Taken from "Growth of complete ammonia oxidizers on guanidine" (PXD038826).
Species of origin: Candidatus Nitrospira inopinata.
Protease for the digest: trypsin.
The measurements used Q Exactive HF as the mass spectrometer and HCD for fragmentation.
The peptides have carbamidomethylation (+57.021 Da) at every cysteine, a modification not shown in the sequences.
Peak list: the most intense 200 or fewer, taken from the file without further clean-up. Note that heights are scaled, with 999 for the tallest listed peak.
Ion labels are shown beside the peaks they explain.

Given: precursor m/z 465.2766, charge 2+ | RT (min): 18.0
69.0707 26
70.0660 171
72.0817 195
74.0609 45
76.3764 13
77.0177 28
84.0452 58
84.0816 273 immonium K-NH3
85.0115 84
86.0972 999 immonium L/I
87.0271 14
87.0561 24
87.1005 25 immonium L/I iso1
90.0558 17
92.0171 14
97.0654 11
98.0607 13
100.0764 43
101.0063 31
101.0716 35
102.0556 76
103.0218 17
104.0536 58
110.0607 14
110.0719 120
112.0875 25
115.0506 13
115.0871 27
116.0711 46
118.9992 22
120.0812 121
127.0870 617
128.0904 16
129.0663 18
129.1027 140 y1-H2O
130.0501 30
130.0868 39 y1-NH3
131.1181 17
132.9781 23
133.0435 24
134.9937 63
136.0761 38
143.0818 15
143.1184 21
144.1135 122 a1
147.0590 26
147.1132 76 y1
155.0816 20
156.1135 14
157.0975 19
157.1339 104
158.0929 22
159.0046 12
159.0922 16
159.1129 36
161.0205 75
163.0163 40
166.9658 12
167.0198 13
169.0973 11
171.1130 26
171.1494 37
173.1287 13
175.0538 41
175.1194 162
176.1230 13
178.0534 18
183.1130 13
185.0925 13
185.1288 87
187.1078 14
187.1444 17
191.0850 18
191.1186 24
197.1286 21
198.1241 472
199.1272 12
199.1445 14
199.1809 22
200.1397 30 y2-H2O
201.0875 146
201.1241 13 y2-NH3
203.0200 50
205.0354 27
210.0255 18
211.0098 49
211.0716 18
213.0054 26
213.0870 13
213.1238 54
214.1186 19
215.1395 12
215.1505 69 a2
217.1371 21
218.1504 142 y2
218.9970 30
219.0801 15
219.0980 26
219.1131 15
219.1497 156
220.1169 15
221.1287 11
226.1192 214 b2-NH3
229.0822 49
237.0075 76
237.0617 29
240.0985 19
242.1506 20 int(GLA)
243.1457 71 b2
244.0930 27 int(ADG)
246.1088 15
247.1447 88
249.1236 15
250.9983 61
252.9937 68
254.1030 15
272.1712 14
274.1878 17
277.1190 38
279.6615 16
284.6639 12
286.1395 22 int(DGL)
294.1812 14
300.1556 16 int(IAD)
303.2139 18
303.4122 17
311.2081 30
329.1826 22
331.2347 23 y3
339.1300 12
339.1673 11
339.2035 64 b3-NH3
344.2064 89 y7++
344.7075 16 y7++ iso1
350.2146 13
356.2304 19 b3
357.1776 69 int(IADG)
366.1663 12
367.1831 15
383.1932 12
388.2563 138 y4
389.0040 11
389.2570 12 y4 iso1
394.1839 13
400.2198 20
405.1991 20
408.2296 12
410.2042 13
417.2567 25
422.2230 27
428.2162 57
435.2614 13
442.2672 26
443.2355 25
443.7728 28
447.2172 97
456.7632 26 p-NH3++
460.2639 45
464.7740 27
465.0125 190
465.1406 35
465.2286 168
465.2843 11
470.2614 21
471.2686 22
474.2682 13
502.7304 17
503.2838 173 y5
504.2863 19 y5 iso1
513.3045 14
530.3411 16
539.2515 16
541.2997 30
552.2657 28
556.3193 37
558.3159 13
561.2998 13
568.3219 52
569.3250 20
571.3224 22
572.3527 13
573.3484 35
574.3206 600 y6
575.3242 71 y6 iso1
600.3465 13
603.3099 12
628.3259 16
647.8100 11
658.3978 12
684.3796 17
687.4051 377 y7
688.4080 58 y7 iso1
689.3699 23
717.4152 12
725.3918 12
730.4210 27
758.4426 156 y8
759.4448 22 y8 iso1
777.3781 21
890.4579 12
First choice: K(carb)AIADGLAK - fairly confident, 90%
Mods: carbamylation on K1 | Molecular formula: C40H72N12O13 | Theoretical neutral mass: 928.5342 Da | Mass error: +4.8 ppm | Residues the ladder does not order: none